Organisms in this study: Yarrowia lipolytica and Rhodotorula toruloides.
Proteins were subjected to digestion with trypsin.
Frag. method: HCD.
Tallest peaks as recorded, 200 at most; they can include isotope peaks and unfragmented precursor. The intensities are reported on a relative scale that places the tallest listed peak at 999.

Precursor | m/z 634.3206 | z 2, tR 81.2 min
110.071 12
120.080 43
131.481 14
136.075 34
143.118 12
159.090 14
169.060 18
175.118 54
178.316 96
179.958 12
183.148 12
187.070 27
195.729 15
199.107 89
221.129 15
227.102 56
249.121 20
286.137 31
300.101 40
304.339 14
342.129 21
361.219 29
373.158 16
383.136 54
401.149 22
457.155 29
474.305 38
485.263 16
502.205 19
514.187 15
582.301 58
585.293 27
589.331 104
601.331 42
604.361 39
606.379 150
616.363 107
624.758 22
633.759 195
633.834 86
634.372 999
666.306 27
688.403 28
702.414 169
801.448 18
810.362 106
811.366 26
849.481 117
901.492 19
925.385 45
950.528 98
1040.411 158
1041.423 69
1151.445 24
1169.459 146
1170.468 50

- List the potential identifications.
  EGMTFLDLSVR (confidence 0.99)

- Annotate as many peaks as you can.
  immonium F 120.080 | b2-H2O 169.060 | y1 175.118 | b2 187.070 | b3-H2O 300.101 | y3 361.219 | b4-H2O 401.149 | y4 474.305 | y5 589.331 | y6 702.414 | y7 849.481 | y8 950.528

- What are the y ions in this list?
  y1, y3, y4, y5, y6, y7 and y8.

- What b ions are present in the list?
  b2.